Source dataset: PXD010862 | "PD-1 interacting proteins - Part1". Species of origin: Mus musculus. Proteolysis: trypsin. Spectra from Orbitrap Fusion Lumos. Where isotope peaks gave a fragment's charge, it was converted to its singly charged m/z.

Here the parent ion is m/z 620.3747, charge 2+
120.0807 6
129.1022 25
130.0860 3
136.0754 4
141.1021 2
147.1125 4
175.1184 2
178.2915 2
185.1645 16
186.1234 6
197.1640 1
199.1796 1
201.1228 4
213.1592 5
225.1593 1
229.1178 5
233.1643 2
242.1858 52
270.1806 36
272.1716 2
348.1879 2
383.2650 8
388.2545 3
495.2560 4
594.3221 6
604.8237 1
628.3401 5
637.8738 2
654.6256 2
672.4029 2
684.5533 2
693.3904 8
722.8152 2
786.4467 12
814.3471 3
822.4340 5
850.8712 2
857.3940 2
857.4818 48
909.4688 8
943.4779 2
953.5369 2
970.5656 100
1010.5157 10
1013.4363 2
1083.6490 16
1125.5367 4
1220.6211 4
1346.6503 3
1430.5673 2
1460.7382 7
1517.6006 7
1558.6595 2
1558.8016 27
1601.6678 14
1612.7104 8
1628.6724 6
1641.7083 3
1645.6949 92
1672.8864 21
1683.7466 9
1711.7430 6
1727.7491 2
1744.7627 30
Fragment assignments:
- y(10), 970.5656
- a(2), 242.1858
- y(9), 857.4818
- b(2), 270.1806
- a(1), 129.1022
- y(11), 1083.6490
- y(8), 786.4467
- b(3), 383.2650
- y(1), 147.1125
- y(4), 388.2545
- y(1)-NH3, 130.0860
- y(7), 672.4029
- y(10)-NH3, 953.5369
Interpretation: [+57.0215]-VLIANNGIAAVK (confidence 80%)
Precursor neutral mass: 1238.735 Da